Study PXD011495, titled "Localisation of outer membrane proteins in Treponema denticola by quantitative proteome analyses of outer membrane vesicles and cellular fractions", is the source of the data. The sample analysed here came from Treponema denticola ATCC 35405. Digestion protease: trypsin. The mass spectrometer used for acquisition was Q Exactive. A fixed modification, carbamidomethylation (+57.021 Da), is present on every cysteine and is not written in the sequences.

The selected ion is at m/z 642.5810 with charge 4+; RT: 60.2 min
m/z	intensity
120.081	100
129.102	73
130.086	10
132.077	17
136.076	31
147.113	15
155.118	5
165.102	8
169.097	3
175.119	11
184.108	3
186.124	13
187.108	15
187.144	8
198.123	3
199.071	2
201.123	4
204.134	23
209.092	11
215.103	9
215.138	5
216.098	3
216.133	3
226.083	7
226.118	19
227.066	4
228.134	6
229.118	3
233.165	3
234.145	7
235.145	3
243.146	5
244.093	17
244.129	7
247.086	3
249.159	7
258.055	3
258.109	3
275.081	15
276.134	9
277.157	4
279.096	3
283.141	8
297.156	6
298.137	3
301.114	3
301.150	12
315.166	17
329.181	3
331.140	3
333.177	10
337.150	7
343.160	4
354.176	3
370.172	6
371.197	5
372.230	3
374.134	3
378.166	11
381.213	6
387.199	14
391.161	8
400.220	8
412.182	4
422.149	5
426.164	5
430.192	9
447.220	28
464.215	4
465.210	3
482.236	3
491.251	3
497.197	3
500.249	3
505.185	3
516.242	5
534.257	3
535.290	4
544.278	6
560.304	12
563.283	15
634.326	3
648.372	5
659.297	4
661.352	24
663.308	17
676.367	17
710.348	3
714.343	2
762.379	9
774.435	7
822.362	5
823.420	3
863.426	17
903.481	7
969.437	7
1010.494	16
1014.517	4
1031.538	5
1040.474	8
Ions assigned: F immonium 120.081, y1-H2O 129.102, y1-NH3 130.086, Y immonium 136.076, y1 147.113, b2-NH3 169.097, b2 186.124, y2-NH3 187.108, int. IT-CO 187.144, int. VE-CO 201.123, y2 204.134, int. DV 215.103, int. IT 215.138, int. QD-CO 216.098, int. KD-CO 216.133, int. IN 228.134, int. VE 229.118, int. NK 243.146, int. QD 244.093, int. KD 244.129, int. YI-CO 249.159, int. QE 258.109, int. FQ 276.134, int. YI 277.157, b3-H2O 283.141, int. NEG 301.114, b3 301.150, y3-H2O 315.166, int. TIN 329.181, y3 333.177, int. QDV 343.160, int. DVY 378.166, int. FQD 391.161, b4 400.220, y4-NH3 430.192, y4 447.220, int. DVYI 491.251, int. ENKQ 500.249, a5 535.290, y5 560.304, b5 563.283, a6 648.372, y6 661.352, b6 676.367, y7 774.435, y8 903.481, y9-NH3 1014.517, y9 1031.538
ID: GKDVYIFQDVENKQEITINEGK
Estimated confidence: confident
Not ruled out: none close
Chemical formula: C113H179N29O39; Calculated monoisotopic mass: 2566.2915 Da; Mass error: +1.3 ppm; Explained intensity: 65%; Cleavages seen: 14 of 21; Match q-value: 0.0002; Source protein: ribose-phosphate diphosphokinase (prs, Q73J53); Location: 107-128; Neutral mass: 2566.295 Da; Order taken from the database: G1-K2, F7-K13